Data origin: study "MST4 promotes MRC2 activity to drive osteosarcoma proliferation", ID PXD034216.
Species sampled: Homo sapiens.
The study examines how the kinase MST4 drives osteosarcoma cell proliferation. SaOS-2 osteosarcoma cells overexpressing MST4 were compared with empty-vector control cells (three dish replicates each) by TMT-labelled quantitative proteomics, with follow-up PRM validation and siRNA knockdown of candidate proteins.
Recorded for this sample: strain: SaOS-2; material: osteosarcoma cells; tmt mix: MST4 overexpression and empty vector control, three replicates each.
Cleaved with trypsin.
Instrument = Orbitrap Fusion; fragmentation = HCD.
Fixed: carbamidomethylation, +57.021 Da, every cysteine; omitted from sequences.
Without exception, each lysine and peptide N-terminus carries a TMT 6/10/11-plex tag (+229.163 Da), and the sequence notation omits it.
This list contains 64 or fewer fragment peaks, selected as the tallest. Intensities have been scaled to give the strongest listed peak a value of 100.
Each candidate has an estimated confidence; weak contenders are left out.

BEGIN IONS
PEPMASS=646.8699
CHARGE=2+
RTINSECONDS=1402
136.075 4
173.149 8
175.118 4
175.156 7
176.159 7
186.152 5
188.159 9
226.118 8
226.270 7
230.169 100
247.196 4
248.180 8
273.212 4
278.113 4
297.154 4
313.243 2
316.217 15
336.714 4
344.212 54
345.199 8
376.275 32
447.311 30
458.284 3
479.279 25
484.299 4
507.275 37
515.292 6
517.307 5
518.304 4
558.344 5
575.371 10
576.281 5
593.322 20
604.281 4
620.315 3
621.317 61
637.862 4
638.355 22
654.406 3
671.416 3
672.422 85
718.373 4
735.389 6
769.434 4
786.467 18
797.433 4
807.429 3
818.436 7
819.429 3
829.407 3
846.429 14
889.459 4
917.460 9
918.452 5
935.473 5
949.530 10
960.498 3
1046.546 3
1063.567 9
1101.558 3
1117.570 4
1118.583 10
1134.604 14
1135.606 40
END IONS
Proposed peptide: NYNPQAK
Assignment confidence: 99%
Modified residues: only the fixed ones
Error: -2.9 ppm
Explained intensity: 72%
Backbone bonds with an ion: 6 of 6
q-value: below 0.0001
Species: Homo sapiens
Measured neutral mass: 1291.725 Da
Fragment assignments:
  376.275 y_1
  447.311 y_2
  575.371 y_3
  672.422 y_4
  336.714 y_4++
  786.467 y_5
  949.530 y_6
  344.212 b_1
  507.275 b_2
  621.317 b_3
  718.373 b_4
  846.429 b_5
  917.460 b_6
  558.344 y_3-NH3
  769.434 y_5-NH3
  829.407 b_5-NH3
  316.217 a_1
  479.279 a_2
  593.322 a_3
  818.436 a_5
  637.862 precursor-H2O++
  638.355 precursor-NH3++
  226.118 int. PQ
  278.113 int. YN
  297.154 int. PQA
  136.075 immonium Y
  230.169 intact tag